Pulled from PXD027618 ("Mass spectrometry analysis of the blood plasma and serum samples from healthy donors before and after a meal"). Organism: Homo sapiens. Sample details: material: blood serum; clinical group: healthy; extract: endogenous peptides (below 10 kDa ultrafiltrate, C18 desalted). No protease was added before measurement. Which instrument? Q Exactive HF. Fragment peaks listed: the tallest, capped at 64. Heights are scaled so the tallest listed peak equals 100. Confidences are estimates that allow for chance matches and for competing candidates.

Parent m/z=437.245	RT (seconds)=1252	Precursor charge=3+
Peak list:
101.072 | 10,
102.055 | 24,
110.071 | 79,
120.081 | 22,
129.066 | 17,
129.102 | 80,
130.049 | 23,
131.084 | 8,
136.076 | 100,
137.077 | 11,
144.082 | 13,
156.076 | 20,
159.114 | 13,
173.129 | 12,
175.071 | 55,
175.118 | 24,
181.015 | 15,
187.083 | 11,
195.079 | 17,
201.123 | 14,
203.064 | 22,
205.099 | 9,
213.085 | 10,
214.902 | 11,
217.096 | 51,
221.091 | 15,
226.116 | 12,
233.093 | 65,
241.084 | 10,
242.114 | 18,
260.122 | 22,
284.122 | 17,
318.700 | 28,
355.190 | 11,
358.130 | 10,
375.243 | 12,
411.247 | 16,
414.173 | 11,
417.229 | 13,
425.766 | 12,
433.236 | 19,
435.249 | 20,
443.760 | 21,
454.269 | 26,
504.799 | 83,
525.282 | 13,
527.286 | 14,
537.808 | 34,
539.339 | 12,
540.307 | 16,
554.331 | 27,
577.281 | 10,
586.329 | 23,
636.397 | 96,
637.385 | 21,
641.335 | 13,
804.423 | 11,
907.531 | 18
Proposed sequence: DSVTGTLPKVHR
Posterior probability: 0.99
Molecular formula: C56H96N18O18; Monoisotopic mass: 1308.7150 Da; Matched intensity: 40%; Bonds covered: 9 of 11; From protein: Plasma kallikrein (KLKB1, P03952); Location: 81-92; Organism: Homo sapiens; Observed mass: 1308.713 Da; Residues whose order the peaks leave open: D1-S2, V10-H11
Peak annotations: y1 = 175.118 | y3 = 411.247 | y4 = 539.339 | y5 = 636.397 | y5++ = 318.700 | y6++ = 375.243 | y7++ = 425.766 | y8 = 907.531 | y8++ = 454.269 | y9++ = 504.799 | y10++ = 554.331 | b2 = 203.064 | b3-H2O = 284.122 | a2 = 175.071 | TGT-H2O internal = 242.114 | TGT internal = 260.122 | immonium H = 110.071